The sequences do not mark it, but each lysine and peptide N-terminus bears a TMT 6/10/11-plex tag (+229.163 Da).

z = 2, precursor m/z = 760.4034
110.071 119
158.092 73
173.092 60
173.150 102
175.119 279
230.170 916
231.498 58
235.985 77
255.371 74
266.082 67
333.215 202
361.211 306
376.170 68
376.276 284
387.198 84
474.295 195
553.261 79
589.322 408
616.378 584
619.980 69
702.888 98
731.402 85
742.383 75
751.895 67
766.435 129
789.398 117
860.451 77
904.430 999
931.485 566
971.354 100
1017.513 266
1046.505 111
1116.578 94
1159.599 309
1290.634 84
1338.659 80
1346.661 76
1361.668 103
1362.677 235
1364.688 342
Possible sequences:
1. MLDAEDIVGTAR [99%]
Molecular formula: C61[13C]4H111N16[15N]O22S | Precursor error: +0.5 ppm | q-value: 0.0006 | Source protein: F-actin cross-linking protein (ACTN1, A0A8I3RT50) | Location: 263-274 | Protein's organism: Canis lupus | Residues whose order the peaks leave open: G9-A11
Fragment matches: 158.092 y1-NH3+, 173.092 internal-TA, 175.119 y1+, 230.170 intact tag, 333.215 a1+, 361.211 b1+, 387.198 y4-NH3+, 474.295 b2+, 589.322 b3+, 616.378 y6+, 731.402 y7+, 751.895 parent-NH3++, 789.398 b5+, 860.451 y8+, 904.430 b6+, 931.485 y9+, 1017.513 b7+, 1046.505 y10+, 1116.578 b8+, 1159.599 y11+

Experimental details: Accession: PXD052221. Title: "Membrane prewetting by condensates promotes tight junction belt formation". Species: Canis lupus familiaris. Sample details: strain: MDCK-II. Cleavage enzyme: trypsin. Spectra were acquired on Orbitrap Fusion Lumos.